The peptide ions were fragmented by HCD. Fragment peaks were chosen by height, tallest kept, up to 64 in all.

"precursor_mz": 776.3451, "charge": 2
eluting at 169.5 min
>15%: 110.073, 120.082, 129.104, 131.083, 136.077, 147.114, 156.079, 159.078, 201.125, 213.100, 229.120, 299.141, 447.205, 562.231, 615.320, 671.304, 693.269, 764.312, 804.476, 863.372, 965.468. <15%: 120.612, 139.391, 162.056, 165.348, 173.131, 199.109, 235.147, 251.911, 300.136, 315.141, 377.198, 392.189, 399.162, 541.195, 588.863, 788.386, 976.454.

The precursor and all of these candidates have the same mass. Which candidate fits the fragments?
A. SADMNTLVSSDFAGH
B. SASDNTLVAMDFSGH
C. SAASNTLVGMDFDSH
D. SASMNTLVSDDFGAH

Which one? B, SASDNTLVAMDFSGH. Counting the matched b and y ions gives 3 for A, 11 for B, 2 for C and 2 for D.

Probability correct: 99%
Ion assignments: 156.079 -> y(1); 213.100 -> y(2); 300.136 -> y(3); 447.205 -> y(4); 562.231 -> y(5); 693.269 -> y(6); 764.312 -> y(7); 863.372 -> y(8); 976.454 -> y(9); 159.078 -> b(2); 788.386 -> b(8); 671.304 -> b(7)-H2O; 131.083 -> a(2); 110.073 -> Imm-H; 120.082 -> Imm-F